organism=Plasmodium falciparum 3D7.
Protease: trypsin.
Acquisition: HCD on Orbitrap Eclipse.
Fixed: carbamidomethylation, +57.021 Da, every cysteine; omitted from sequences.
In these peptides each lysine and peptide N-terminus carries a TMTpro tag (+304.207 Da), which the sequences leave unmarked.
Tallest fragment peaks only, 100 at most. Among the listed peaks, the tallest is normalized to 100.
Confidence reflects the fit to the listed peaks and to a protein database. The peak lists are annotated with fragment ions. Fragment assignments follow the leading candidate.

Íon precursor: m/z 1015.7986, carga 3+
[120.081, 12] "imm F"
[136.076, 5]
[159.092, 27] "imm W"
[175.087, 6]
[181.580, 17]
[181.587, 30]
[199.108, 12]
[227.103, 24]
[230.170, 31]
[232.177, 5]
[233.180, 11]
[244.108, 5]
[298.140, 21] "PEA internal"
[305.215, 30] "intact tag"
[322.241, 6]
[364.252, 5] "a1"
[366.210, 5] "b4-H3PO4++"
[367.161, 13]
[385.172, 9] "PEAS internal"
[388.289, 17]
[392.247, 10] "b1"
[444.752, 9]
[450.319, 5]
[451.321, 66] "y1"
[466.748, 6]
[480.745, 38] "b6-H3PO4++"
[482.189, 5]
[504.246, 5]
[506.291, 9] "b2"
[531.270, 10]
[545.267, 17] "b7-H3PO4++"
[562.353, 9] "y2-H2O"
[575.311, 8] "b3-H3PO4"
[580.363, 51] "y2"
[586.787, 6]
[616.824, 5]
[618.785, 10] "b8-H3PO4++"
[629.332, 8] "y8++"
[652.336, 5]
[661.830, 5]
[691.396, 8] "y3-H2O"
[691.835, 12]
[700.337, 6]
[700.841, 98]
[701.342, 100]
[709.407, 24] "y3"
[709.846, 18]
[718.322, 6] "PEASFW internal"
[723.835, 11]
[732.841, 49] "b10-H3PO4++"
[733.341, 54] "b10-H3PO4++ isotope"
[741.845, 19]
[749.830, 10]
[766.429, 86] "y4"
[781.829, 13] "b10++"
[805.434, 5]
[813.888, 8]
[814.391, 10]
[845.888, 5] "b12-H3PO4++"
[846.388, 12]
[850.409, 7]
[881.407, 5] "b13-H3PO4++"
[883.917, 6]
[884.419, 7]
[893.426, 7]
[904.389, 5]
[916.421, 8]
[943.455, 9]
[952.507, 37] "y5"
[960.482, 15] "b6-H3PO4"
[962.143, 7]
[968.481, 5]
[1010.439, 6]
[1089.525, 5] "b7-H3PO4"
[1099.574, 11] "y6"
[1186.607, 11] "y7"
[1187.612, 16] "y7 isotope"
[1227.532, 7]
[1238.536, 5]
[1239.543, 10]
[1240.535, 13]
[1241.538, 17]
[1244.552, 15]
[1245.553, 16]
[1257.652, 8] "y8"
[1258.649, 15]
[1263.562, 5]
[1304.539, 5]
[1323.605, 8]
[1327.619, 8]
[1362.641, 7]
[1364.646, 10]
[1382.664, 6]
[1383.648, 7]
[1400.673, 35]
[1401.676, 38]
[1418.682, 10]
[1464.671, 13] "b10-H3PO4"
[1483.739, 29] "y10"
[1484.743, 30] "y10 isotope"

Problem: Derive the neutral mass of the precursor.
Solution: It comes to 3044.374 Da, via (m/z − 1.00728) × 3.

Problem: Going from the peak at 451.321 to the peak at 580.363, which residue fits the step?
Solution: Here the gap is 129.042, a match for glutamate (E) with its residue mass of 129.043.

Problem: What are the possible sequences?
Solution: SNS(ph)RNDEM(ox)LDPEASFWGEEK (confidence 0.98)